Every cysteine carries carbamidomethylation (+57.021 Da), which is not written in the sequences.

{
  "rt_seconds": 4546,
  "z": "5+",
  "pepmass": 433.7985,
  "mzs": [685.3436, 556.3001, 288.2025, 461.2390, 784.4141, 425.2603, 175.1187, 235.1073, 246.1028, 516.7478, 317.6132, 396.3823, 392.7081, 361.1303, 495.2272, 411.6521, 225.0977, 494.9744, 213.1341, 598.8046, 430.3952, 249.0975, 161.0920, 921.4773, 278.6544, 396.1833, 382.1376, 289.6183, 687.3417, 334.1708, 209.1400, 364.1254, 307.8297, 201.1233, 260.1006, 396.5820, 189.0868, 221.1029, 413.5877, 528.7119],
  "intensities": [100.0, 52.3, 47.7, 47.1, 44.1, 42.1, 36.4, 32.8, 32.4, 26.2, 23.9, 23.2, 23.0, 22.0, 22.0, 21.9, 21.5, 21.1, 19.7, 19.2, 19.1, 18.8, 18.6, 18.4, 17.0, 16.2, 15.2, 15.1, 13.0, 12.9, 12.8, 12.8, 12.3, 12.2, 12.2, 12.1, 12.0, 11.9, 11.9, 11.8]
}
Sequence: TSHEDHDFFQHVEMHLR
Posterior probability: 0.99
Modified residues: none | Chemical formula: C94H133N29O29S | Monoisotopic mass: 2163.9545 Da | Mass error: +0.8 ppm | Intensity explained: 73% | Neutral mass: 2163.956 Da | Stretches of unproven order: H3-D7, F9-Q10
Identified fragments:
161.0920: a2
175.1187: y1
189.0868: b2
213.1341: y3(2+)
225.0977: internal-SH
278.6544: y4(2+)
288.2025: y2
307.8297: y7(3+)
334.1708: y5-H2O(2+)
364.1254: internal-HED-H2O
382.1376: internal-HED
392.7081: y6(2+)
396.1833: y15(5+)
396.3823: y15(5+) 13C
396.5820: y15(5+) 13C2
411.6521: b7(2+)
413.5877: y16(5+)
425.2603: y3
430.3952: precursor-NH3(5+)
461.2390: y7(2+)
516.7478: y8-NH3(2+)
556.3001: y4
598.8046: y9(2+)
685.3436: y5
784.4141: y6
921.4773: y7

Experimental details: Taxonomy: Homo sapiens. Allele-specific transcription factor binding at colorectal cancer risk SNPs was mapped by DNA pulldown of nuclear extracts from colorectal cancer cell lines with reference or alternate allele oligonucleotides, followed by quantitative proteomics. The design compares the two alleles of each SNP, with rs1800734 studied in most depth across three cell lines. Conditions of this sample: strain: LoVo. The technique used to fragment the peptides was HCD.